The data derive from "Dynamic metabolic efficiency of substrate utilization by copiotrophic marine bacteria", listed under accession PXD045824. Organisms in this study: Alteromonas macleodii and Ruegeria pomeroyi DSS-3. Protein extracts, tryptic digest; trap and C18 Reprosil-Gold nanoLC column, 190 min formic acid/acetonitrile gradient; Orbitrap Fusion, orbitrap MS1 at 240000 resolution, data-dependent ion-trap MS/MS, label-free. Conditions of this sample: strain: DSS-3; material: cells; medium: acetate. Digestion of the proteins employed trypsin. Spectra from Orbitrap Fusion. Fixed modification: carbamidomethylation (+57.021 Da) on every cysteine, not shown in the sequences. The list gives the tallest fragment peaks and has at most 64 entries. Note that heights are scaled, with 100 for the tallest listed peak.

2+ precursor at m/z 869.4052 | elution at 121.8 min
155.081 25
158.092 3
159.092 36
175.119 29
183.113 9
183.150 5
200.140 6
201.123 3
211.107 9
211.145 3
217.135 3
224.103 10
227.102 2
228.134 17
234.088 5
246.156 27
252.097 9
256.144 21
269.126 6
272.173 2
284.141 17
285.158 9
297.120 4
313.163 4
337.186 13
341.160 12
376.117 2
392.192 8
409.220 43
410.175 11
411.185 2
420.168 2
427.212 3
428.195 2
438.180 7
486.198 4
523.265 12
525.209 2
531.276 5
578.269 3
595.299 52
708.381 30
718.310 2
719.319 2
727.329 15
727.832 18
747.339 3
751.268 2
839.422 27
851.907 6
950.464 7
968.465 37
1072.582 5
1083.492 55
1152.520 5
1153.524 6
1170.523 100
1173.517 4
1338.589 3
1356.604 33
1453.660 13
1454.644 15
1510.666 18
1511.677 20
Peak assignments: 175.12: y1, 246.16: y2, 409.22: y3, 595.30: y4, 708.38: y5, 839.42: y6, 968.47: y7, 1083.49: y8, 1170.52: y9, 1356.60: y10, 1453.66: y11, 727.33: y11(2+), 1510.67: y12, 228.13: b2, 285.16: b3, 158.09: y1-NH3, 392.19: y3-NH3, 578.27: y4-NH3, 1152.52: y9-H2O, 1338.59: y10-H2O, 211.11: b2-NH3, 200.14: a2, 155.08: int GP, 256.14: int PW-CO, 269.13: int NGP, 284.14: int PW, 341.16: int GPW, 376.12: int DEM, 428.20: int GPWS, 486.20: int PWSD, 159.09: Imm-W, 727.83: y11(2+)+i, 1153.52: y9-H2O+i, 1511.68: y12+i
Peptide: LNGPWSDEMLWYAR
Match confidence: confident, 99%
Mods: none; Calculated monoisotopic mass: 1736.7981 Da; Precursor error: -1.3 ppm; Matched intensity: 81%; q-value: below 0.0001; Protein: Tyrosinase domain protein (SPO1405, Q5LTK9); Location: 11-24; Species: Ruegeria pomeroyi; Observed mass: 1736.796 Da; Order taken from the database: L1-N2